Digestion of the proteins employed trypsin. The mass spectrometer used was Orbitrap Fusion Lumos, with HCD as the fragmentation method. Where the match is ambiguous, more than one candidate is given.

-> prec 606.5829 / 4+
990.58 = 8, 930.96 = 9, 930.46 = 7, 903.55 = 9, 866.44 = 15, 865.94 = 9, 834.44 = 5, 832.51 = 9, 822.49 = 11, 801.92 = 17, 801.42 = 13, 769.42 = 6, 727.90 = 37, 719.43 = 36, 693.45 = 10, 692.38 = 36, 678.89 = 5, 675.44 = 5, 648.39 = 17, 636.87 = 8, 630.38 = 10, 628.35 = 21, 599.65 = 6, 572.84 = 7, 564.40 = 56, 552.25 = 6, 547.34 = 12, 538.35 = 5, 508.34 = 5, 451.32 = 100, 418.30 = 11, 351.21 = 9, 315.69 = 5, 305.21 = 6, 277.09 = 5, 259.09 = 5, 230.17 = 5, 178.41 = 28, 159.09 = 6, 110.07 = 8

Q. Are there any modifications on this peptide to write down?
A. The answer is yes: a TMTpro tag on the N-terminus, oxidation on M12 and a TMTpro tag on K16.

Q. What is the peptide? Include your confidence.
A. [TMTpro]-LETAIASHQQAM[Oxidation]EELK[TMTpro] (confidence 99%)

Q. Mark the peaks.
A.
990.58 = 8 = b(7), 930.96 = 9 = b(14)²⁺ iso1, 930.46 = 7 = b(14)²⁺, 903.55 = 9 = b(6), 866.44 = 15 = b(13)²⁺ iso1, 865.94 = 9 = b(13)²⁺, 834.44 = 5 = ?, 832.51 = 9 = b(5), 822.49 = 11 = y(4), 801.92 = 17 = b(12)²⁺ iso1, 801.42 = 13 = b(12)²⁺, 769.42 = 6 = ?, 727.90 = 37 = b(11)²⁺, 719.43 = 36 = b(4), 693.45 = 10 = y(3), 692.38 = 36 = b(10)²⁺, 678.89 = 5 = ?, 675.44 = 5 = y(3)-H2O, 648.39 = 17 = b(3), 636.87 = 8 = ?, 630.38 = 10 = b(3)-H2O, 628.35 = 21 = b(9)²⁺, 599.65 = 6 = ?, 572.84 = 7 = ?, 564.40 = 56 = y(2), 552.25 = 6 = ?, 547.34 = 12 = b(2), 538.35 = 5 = ?, 508.34 = 5 = ?, 451.32 = 100 = y(1), 418.30 = 11 = b(1), 351.21 = 9 = ?, 315.69 = 5 = ?, 305.21 = 6 = intact tag, 277.09 = 5 = internal M[Oxidation]E, 259.09 = 5 = internal EE, 230.17 = 5 = ?, 178.41 = 28 = ?, 159.09 = 6 = ?, 110.07 = 8 = imm(H)

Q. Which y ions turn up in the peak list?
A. y1, y2, y3 and y4.

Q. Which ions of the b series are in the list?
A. b1, b2, b3, b4, b5, b6, b7, b9, b10, b11, b12, b13 and b14.

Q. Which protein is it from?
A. CAP-Gly domain-containing linker protein 1 (CLIP1, P30622), residues 627 to 642.